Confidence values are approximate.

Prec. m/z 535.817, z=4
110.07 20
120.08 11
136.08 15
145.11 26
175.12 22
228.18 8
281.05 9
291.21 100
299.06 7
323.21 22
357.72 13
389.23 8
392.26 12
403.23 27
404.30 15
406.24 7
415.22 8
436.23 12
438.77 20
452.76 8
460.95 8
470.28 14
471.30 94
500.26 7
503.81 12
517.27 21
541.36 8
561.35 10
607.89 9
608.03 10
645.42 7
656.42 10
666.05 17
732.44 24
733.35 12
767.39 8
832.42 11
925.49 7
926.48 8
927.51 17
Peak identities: F immonium = 120.08, whole tag = 145.11, y1 = 175.12, y6-H2O++ = 357.72, b6++ = 415.22, b10+++ = 470.28, y9++ = 607.89, y14+++ = 608.03, y10++ = 656.42, y6 = 732.44, b7 = 926.48
Putative peptide: (itraq4)-SSPQERPPLK(itraq4)PFVLTR 0.90
Modified residues: an iTRAQ 4-plex tag on the N-terminus and an iTRAQ 4-plex tag on K10
Elemental formula: C92[13C]6H162N26[15N]2O25
Cleavages seen: 5 of 15
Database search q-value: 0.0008
Protein: Immunoglobulin-binding protein 1b (Igbp1b, Q9QZ29)
Species: Mus musculus
Measured neutral mass: 2139.239 Da

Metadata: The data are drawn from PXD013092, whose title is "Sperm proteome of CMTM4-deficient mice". The sample is from Mus musculus. Experimental condition: material: sperm; itraq mix: Cmtm4 knockout and wild type. Proteolysis was carried out with trypsin. Recorded on Q Exactive.